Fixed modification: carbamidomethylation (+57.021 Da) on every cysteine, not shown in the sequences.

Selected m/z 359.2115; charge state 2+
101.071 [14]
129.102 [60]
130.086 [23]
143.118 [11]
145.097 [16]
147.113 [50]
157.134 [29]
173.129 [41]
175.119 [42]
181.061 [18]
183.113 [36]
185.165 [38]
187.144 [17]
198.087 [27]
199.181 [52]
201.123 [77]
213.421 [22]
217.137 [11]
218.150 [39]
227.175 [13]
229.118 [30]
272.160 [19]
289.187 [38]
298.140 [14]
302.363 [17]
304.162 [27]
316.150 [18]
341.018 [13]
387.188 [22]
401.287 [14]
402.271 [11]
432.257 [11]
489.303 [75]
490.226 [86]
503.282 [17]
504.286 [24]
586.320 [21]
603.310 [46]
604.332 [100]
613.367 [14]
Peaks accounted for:
147.113  y1+
218.150  y2+
289.187  y3+
402.271  y4+
489.303  y5+
604.332  y6+
229.118  b2+
316.150  b3+
129.102  y1-H2O+
130.086  y1-NH3+
272.160  y3-NH3+
586.320  y6-H2O+
298.140  b3-H2O+
201.123  a2+
387.188  internal DSLA
ID: LDSLAAK
Confidence in the match: secure, 99%
Backbone bonds with an ion: 6 of 6
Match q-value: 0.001
Neutral mass: 716.408 Da
Order not fixed by the main ion series: none

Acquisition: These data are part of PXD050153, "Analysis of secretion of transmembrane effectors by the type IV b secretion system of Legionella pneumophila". The sample originates from Legionella pneumophila. Proteins were proteolysed with trypsin. Peptides were fragmented with HCD and the spectra were recorded on Q Exactive.